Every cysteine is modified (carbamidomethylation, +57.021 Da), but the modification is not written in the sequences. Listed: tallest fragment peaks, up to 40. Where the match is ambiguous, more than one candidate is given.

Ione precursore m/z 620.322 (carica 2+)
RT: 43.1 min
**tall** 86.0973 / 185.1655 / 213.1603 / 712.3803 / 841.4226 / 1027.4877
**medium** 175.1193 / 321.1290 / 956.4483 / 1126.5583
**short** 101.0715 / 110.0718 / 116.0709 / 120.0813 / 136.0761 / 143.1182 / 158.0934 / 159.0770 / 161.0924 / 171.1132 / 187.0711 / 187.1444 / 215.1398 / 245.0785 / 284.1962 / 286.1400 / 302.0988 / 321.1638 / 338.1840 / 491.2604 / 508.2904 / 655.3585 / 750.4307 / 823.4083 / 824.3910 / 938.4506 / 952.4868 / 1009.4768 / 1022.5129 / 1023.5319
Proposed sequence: IVADEGFGLYR [0.99]
Chemical formula: C57H86N14O17
Explained intensity: 91%
Source protein: Mitochondrial GTP/GDP carrier protein 1 (FUG_LOCUS541981, A0A2H3HHN7)
Location: 163-173
Organism: Gibberella zeae
Neutral mass: 1238.629 Da
Stretches of unproven order: G8-L9
Explained peaks:
mz,ion
86.0973,immonium L/I
120.0813,immonium F
136.0761,immonium Y
143.1182,int. VA-CO
158.0934,y1-NH3+
159.0770,int. AD-CO
171.1132,int. VA
175.1193,y1+
185.1655,a2+
187.0711,int. AD
213.1603,b2+
245.0785,int. DE
284.1962,b3+
286.1400,int. VAD
302.0988,int. DEG
338.1840,y2+
491.2604,y4-NH3+
508.2904,y4+
655.3585,y5+
712.3803,y6+
823.4083,y7-H2O+
824.3910,y7-NH3+
841.4226,y7+
956.4483,y8+
1009.4768,y9-H2O+
1027.4877,y9+
1126.5583,y10+

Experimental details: Biological source: Fusarium graminearum. Sample conditions: extract: stress granule-enriched fraction. The peptides result from digestion with trypsin. These spectra were measured on Q Exactive.